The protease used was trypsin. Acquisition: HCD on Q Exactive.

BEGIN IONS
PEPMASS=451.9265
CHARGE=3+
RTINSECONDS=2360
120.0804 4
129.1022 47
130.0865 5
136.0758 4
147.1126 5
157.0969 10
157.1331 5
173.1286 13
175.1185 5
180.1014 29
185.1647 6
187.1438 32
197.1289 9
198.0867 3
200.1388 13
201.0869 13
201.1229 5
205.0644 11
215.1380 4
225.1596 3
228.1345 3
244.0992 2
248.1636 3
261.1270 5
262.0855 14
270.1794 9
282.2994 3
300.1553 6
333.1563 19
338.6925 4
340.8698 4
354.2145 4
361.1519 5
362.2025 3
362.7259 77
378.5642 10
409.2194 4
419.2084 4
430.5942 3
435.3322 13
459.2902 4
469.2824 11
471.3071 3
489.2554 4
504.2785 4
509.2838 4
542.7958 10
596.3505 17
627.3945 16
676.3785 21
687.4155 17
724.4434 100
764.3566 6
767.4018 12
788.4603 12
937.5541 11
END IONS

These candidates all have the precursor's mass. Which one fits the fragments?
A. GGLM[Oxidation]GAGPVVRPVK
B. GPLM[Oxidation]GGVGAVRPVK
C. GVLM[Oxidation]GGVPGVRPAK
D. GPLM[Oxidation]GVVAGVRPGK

C
A count of matched b and y ions gives 2 for A, 1 for B, 10 for C and 1 for D.

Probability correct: 99%
Labelled peaks:
129.1022 → a2+
130.0865 → y1-NH3+
147.1126 → y1+
157.0969 → b2+
197.1289 → int VP
200.1388 → y2-H2O+
201.1229 → y2-NH3+
205.0644 → int M[Oxidation]G
261.1270 → int LM[Oxidation]
262.0855 → int M[Oxidation]GG
270.1794 → b3+
354.2145 → y7-NH3++
361.1519 → int M[Oxidation]GGV
362.2025 → y11+++
362.7259 → y7++
430.5942 → parent-CH4SO+++
469.2824 → y10++
471.3071 → y4+
542.7958 → y11++
627.3945 → y6+
724.4434 → y7+
937.5541 → y10+